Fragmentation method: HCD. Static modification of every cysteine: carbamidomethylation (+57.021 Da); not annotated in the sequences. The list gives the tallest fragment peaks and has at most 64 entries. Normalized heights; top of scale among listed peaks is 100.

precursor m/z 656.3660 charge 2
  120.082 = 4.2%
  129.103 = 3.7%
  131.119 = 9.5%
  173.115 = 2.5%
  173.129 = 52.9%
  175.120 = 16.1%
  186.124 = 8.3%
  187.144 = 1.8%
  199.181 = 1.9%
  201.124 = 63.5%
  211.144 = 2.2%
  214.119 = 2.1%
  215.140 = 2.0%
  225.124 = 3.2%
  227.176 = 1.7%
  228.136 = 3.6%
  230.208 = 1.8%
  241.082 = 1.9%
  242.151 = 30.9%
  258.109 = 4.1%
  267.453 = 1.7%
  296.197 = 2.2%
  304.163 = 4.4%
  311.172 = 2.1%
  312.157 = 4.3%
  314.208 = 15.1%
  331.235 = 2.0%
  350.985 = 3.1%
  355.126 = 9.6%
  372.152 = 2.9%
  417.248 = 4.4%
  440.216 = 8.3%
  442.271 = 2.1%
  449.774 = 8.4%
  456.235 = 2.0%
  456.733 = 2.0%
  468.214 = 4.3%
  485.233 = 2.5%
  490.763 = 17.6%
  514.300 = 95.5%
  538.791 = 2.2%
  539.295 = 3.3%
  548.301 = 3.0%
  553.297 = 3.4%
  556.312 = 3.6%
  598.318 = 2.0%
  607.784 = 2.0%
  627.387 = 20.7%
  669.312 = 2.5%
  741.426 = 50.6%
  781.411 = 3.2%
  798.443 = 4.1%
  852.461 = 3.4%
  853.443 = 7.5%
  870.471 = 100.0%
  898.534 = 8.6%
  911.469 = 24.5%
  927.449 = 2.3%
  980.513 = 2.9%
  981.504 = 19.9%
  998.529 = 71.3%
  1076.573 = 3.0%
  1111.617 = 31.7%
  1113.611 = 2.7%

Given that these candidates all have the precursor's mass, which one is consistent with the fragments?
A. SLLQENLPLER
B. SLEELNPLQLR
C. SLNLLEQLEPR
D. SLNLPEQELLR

A
Count of matched b and y ions: 14 for A, 4 for B, 6 for C and 4 for D.

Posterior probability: 0.99
Peaks accounted for: 870.471: y7 | 514.300: y4 | 998.529: y8 | 201.124: b2 | 173.129: a2 | 741.426: y6 | 1111.617: y9 | 242.151: int(LQ) | 627.387: y5 | 981.504: y8-NH3 | 490.763: y8-H2O 2+ | 175.120: y1 | 314.208: b3 | 853.443: y7-NH3 | 417.248: y3 | 304.163: y2 | 798.443: b7 | 258.109: int(QE) | 228.136: int(NL) | 556.312: y9 2+ | 852.461: y7-H2O | 553.297: b5-H2O | 781.411: b7-NH3 | 372.152: int(QEN) | 980.513: y8-H2O | 296.197: b3-H2O | 211.144: int(LP) | 442.271: b4 | 199.181: int(LL-CO) | 227.176: int(LL)